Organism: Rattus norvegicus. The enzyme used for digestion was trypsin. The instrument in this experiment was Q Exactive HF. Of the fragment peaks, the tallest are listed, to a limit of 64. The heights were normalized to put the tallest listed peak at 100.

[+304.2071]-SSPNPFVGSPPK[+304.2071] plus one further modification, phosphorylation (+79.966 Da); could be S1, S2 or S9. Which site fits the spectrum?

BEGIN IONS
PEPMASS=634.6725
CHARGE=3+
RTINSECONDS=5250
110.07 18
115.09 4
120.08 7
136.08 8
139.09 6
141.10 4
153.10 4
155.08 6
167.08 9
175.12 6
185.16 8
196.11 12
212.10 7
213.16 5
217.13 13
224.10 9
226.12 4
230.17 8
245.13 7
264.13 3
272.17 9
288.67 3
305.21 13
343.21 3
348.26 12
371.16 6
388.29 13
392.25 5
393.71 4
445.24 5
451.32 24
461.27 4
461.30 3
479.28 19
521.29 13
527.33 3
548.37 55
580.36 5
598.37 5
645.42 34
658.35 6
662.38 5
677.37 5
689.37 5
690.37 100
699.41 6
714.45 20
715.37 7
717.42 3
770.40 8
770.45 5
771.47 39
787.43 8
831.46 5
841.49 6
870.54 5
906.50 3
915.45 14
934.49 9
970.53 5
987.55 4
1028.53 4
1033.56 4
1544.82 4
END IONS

There is a fit between b2+ at 479.28, b4+ at 690.37 and b6+ at 934.49 and S9, and none between b2+ at 479.28, b4+ at 690.37 and b6+ at 934.49 and S2. Putting the modification on S9 matches b2+ at 479.28, b4+ at 690.37 and b6+ at 934.49; putting it on S1 does not. Site = S9; peptide = [+304.2071]-SSPNPFVGS[+79.9663]PPK[+304.2071].

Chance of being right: 0.99
Peak assignments: {"b4+": 690.37, "y2+": 548.37, "y5-H3PO4+": 771.47, "y3+": 645.42, "y1+": 451.32, "y4-H3PO4+": 714.45, "b2+": 479.28, "int(PF-CO)": 217.13, "intact tag": 305.21, "b6+": 934.49, "b5+": 787.43, "b5-NH3+": 770.40, "imm. F": 120.08, "int(PF)": 245.13, "int(PN)": 212.10, "y6-H3PO4+": 870.54, "a4+": 662.38, "b1+": 392.25, "b7+": 1033.56, "b2-H2O+": 461.27, "a6+": 906.50}